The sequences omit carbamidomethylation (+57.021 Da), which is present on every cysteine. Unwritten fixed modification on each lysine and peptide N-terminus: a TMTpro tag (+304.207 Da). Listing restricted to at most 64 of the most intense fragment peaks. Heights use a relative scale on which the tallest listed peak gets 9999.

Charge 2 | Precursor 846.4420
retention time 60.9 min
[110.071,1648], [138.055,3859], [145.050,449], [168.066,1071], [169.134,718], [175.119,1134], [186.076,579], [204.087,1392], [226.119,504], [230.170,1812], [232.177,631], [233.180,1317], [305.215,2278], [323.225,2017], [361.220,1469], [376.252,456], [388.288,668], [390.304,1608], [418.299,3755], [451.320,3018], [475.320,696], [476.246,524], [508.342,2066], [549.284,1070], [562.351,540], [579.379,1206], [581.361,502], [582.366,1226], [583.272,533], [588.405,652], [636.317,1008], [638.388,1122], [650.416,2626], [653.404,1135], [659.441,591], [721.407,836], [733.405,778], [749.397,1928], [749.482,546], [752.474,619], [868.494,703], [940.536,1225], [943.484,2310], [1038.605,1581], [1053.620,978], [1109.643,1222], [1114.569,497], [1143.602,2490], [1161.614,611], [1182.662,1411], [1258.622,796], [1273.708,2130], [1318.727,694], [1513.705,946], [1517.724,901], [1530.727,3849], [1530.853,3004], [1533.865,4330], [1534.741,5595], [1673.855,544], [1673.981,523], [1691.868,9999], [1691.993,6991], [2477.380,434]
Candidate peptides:
- EDSIPQLEDVSR	high, 90%
PTMs: only the fixed ones
Precursor mass error: -0.2 ppm
Share of listed intensity explained: 25%
Bond coverage: 7 of 11
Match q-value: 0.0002
From protein: Tyrosine 3-monooxygenase (Th, P04177)
Protein positions: 267-278
Protein's organism: Rattus norvegicus
Labelled peaks: precursor+ 1691.868; y10+ 1143.602; y8+ 943.484; cleaved tag 305.215; b4+ 749.397; y3+ 361.220; y1+ 175.119; b2+ 549.284; b3+ 636.317; a4+ 721.407; y11+ 1258.622; y4+ 476.246

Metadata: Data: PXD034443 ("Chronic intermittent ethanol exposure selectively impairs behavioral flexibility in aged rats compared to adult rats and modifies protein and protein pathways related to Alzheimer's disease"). Taxon: Rattus norvegicus. Sample conditions: material: hippocampus; time: aged (70 weeks old at start); tmt mix: ethanol gavage and water gavage rats; fraction: 9. Proteins were digested with trypsin. The spectra were recorded on Q Exactive HF.